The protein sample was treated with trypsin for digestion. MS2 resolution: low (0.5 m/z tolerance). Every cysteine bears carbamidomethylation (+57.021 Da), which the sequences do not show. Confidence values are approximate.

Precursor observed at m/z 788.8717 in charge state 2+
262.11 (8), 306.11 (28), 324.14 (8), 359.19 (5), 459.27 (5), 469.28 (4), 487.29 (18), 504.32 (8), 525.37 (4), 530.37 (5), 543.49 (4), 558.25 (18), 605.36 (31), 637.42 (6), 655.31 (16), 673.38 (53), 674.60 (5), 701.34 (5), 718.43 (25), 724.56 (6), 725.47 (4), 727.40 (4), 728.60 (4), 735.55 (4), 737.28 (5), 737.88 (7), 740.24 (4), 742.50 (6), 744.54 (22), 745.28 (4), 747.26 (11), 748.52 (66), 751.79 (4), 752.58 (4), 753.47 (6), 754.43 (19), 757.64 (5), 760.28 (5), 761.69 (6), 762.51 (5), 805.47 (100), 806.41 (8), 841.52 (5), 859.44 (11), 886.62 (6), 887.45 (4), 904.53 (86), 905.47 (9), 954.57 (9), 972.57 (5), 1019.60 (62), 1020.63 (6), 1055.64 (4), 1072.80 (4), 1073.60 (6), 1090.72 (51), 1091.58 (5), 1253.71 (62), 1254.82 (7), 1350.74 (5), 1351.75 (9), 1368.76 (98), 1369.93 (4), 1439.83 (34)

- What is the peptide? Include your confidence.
  1. HADYADVSLTQNSR (confidence 0.99)

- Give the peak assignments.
  262.11  y2
504.32  y4
605.36  y5
718.43  y6
805.47  y7
904.53  y8
1019.60  y9
1090.72  y10
1253.71  y11
1368.76  y12
1439.83  y13
324.14  b3
487.29  b4
558.25  b5
673.38  b6
859.44  b8
972.57  b9
359.19  y3-NH3
701.34  y6-NH3
886.62  y8-H2O
1350.74  y12-H2O
1351.75  y12-NH3
306.11  b3-H2O
469.28  b4-H2O
655.31  b6-H2O
754.43  b7-H2O
841.52  b8-H2O
954.57  b9-H2O
1055.64  b10-H2O
459.27  a4
530.37  a5
806.41  y7 isotope
905.47  y8 isotope
1020.63  y9 isotope
1091.58  y10 isotope
1254.82  y11 isotope
1369.93  y12 isotope

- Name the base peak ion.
  The peak at m/z 805.47 is y7: the last 7 residues (SLTQNSR), charge 1+.

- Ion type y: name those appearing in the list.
  y2, y4, y5, y6, y7, y8, y9, y10, y11, y12 and y13.

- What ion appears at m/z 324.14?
  That peak, m/z 324.14, is b3: the first 3 residues (HAD), charge 1+.

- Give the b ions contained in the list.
  b3, b4, b5, b6, b8 and b9.